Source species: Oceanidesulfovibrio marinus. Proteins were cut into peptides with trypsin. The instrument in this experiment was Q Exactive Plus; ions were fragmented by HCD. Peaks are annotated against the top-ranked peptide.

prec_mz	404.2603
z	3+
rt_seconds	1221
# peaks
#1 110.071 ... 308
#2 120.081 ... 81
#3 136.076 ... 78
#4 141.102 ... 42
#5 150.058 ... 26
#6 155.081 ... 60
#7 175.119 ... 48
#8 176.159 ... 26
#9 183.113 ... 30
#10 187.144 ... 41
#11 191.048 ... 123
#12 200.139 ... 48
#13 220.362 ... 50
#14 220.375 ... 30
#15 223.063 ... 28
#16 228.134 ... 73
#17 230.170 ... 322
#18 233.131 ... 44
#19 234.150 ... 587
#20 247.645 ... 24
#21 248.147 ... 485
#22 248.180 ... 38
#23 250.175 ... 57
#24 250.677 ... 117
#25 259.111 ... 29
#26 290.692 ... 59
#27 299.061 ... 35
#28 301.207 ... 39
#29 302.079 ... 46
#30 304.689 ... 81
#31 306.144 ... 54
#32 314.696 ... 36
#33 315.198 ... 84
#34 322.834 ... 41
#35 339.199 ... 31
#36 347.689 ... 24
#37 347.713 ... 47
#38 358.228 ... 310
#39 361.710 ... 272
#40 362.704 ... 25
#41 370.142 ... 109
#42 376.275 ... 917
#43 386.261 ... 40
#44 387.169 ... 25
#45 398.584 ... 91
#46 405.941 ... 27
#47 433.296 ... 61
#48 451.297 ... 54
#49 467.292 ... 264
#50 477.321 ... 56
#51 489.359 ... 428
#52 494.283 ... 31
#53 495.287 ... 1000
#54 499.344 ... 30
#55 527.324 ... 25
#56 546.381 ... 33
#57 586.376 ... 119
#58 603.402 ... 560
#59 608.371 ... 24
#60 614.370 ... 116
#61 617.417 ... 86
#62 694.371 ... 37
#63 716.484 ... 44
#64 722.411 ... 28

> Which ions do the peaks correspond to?
110.071	immonium H
200.139	int IN-CO
228.134	int IN
230.170	tag ion
248.147	b3++
301.207	b1
304.689	b4++
358.228	b2
361.710	b5++
376.275	y1
398.584	p-NH3+++
467.292	a3
489.359	y2
495.287	b3
586.376	y3-NH3
603.402	y3
608.371	b4
716.484	y4
722.411	b5

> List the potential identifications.
[+229.1629]-AGHINLK[+229.1629], 99%

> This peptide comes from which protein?
Methyltransferase domain-containing protein (E8L03_01240, A0ABX6NC21), residues 340 to 346.